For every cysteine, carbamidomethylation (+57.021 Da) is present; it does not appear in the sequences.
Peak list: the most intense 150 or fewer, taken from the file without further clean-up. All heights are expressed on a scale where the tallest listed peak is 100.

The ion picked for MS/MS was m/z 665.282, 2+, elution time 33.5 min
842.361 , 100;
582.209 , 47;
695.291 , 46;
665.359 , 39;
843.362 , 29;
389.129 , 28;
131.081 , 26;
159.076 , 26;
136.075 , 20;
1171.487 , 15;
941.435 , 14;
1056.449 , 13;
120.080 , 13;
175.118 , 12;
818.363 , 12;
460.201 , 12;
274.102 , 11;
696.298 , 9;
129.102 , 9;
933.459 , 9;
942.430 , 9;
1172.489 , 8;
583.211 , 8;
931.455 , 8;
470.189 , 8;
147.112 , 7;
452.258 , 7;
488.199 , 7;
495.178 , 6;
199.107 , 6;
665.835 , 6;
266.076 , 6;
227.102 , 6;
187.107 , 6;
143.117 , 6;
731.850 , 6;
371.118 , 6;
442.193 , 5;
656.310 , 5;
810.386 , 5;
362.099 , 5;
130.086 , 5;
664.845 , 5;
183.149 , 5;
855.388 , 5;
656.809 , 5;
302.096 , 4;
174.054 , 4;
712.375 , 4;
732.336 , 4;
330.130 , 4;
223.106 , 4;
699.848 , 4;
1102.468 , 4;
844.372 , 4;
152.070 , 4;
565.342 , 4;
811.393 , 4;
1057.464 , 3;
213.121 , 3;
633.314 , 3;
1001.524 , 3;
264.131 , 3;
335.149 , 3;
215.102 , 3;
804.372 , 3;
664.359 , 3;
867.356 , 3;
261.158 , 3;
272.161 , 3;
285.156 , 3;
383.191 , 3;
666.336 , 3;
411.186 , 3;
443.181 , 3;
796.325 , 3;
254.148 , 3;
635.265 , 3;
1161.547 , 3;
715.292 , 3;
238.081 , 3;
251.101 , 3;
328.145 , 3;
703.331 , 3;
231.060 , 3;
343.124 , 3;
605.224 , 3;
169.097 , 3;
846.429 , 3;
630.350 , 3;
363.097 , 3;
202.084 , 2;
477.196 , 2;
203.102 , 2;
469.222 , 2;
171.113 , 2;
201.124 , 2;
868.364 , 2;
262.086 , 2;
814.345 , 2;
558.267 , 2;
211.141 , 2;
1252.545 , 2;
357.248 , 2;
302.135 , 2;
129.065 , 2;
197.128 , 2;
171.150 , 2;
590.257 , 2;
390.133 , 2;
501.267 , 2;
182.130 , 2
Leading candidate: SADDVFLSCCR (99%)
Elemental formula: C53H84N16O20S2
Calculated monoisotopic mass: 1328.5489 Da
Intensity explained: 58%
Bonds covered: 9 of 10
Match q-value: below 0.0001
Organism: Caenorhabditis elegans
Observed mass: 1328.549 Da
Order not fixed by the main ion series: S1-A2
Fragment assignments: 120.080: imm F, 131.081: a2, 159.076: b2, 175.118: y1, 187.107: int. DV-CO, 201.124: int. LS, 215.102: int. DV, 231.060: int. DD, 261.158: int. FL, 274.102: b3, 302.096: int. ADD, 330.130: int. DDV, 335.149: y2, 371.118: b4-H2O, 389.129: b4, 390.133: b4 iso1, 460.201: a5, 470.189: b5-H2O, 477.196: int. DDVF, 488.199: b5, 495.178: y3, 582.209: y4, 583.211: y4 iso1, 635.265: b6, 695.291: y5, 696.298: y5 iso1, 842.361: y6, 843.362: y6 iso1, 844.372: y6 iso2, 941.435: y7, 1056.449: y8, 1171.487: y9, 1172.489: y9 iso1

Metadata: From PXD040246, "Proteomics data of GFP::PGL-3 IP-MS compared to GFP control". Organism: Caenorhabditis elegans. The sample: material: embryos; treatment: heat stress (26 °C); extract: GFP-Trap immunoprecipitation. Digestion: trypsin. Note that the data were acquired on Orbitrap Exploris 480 with HCD fragmentation.